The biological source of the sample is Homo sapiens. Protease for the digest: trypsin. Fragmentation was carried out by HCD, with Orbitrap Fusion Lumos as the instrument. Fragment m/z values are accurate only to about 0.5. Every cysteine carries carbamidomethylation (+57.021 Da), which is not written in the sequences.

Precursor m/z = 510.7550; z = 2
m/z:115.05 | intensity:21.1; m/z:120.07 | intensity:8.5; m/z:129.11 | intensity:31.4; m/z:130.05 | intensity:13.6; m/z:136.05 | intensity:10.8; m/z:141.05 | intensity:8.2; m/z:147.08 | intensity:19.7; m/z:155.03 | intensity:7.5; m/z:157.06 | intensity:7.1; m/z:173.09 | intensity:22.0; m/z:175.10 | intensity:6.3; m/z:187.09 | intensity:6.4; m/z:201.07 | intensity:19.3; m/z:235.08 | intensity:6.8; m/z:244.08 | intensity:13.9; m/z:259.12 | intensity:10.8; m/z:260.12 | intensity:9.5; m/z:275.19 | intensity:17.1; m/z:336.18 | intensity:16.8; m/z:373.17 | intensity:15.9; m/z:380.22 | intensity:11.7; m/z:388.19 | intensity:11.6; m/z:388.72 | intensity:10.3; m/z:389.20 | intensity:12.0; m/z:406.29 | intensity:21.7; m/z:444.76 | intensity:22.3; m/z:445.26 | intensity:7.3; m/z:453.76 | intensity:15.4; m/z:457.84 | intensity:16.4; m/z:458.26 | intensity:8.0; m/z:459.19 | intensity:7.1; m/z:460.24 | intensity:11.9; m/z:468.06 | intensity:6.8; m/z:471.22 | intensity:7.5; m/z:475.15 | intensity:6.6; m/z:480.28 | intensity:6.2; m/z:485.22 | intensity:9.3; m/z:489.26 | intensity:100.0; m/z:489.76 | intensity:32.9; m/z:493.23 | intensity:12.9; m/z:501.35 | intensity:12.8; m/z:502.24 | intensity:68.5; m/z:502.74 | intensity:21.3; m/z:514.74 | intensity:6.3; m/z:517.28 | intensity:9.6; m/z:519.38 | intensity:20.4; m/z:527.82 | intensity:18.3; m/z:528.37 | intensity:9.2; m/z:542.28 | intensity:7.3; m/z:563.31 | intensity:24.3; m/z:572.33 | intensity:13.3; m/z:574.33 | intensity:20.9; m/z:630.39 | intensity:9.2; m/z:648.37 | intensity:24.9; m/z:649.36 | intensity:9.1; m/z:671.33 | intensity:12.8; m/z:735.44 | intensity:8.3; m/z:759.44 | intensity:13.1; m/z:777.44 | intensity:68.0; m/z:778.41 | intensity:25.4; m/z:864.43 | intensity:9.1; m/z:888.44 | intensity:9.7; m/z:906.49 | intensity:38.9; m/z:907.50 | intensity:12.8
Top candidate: NEQM[Oxidation]ELIK
Posterior probability: 0.99
PTMs: oxidation on M4; Chemical formula: C42H73N11O16S; Precursor mass error: -0.3 ppm; Explained intensity: 30%; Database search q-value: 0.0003; Protein: Uronyl 2-sulfotransferase (UST, Q9Y2C2); Taxon: Homo sapiens; Neutral mass: 1019.495 Da; Order taken from the database: Q3-M4
Ions assigned: y1 at 147.08, y3 at 373.17, y6 at 777.44, y6++ at 389.20, y7 at 906.49, y7++ at 453.76, b2 at 244.08, b4 at 519.38, b5 at 648.37, y1-H2O at 129.11, y6-H2O at 759.44, y7-H2O at 888.44, y6 iso1 at 778.41, y7 iso1 at 907.50